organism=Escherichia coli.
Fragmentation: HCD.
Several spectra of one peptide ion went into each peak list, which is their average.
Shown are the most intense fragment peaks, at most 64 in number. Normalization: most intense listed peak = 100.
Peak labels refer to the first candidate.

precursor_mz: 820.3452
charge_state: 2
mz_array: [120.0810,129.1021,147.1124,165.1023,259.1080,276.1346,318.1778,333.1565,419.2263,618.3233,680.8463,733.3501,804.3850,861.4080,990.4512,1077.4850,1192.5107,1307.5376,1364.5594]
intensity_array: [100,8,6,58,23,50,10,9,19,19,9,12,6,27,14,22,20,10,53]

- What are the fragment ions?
    147.1124 y1 +K
  318.1778 y3 +GN
  419.2263 y4 +T
  618.3233 y6 +AQ
  733.3501 y7 +D
  804.3850 y8 +A
  861.4080 y9 +G
  990.4512 y10 +E
  1077.4850 y11 +S
  1192.5107 y12 +N[Deamidated]
  1307.5376 y13 +N[Deamidated]
  1364.5594 y14 +G
  276.1346 b2 +FQ
  333.1565 b3 +G
  129.1021 y1-H2O
  259.1080 b2-NH3
  120.0810 imm(F)

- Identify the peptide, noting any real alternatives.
  FQGN[Deamidated]N[Deamidated]SEGADAQTGNK
ID confidence: very strong

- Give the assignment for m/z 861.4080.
  The ion y9 accounts for m/z 861.4080: the last 9 residues (GADAQTGNK), charge 1+.

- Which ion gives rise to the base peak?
  Peak m/z 120.0810 -> imm(F): the immonium ion of phenylalanine.